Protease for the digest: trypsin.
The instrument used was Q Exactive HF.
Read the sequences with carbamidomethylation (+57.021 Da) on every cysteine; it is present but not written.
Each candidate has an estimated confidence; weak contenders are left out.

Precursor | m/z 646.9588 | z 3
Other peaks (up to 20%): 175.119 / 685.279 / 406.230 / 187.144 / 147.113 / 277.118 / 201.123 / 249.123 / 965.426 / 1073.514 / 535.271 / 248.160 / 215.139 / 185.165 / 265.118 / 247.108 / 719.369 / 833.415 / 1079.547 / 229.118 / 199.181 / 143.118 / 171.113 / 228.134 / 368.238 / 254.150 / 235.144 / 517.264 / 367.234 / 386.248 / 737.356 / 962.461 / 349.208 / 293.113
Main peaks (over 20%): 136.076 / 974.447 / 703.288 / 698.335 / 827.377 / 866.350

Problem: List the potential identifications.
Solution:
* KEDDNTYVFEYEGTTK (confidence 0.99)

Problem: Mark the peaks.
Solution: imm(Y) at 136.076; y1+ at 147.113; int TY-H2O at 247.108; y2+ at 248.160; int FE-CO at 249.123; int TY at 265.118; int FE at 277.118; b5-NH3++ at 293.113; y3+ at 349.208; y4+ at 406.230; y5-H2O+ at 517.264; y5+ at 535.271; b6-H2O+ at 685.279; y6+ at 698.335; b6+ at 703.288; y7+ at 827.377; b7+ at 866.350; b8+ at 965.426; y8+ at 974.447; y9+ at 1073.514

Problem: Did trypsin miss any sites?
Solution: No cut occurred after K1, so the count is 1.